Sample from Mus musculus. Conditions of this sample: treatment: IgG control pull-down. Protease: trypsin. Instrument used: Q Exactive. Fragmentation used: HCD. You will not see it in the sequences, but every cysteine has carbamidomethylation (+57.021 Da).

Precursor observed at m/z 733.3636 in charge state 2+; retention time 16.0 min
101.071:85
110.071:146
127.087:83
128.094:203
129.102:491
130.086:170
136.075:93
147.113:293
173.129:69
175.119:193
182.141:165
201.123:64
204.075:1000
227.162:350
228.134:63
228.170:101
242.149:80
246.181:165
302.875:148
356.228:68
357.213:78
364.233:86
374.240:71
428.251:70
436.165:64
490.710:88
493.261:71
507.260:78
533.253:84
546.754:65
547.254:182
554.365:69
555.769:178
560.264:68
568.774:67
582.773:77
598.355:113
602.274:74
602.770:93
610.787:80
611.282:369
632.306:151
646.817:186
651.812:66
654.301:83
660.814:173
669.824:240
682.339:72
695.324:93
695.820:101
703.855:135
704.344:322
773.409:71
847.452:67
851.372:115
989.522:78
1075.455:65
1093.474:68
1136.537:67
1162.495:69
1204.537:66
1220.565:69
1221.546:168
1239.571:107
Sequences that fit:
#1 KVEAQLQELQVK with an iron(III) ion in place of three protons (+52.911 Da); the site is not settled - high
Taxon: Mus musculus | Neutral mass: 1464.713 Da
Interpreted peaks:
m/z 101.071: immonium Q
m/z 129.102: y1-H2O+
m/z 130.086: y1-NH3+
m/z 147.113: y1+
m/z 228.170: b2+
m/z 246.181: y2+
m/z 356.228: y3-H2O+
m/z 357.213: b3+
m/z 374.240: y3+
m/z 428.251: b4+
m/z 546.754: b9++
m/z 1075.455: b9-NH3+
m/z 1221.546: y10-NH3+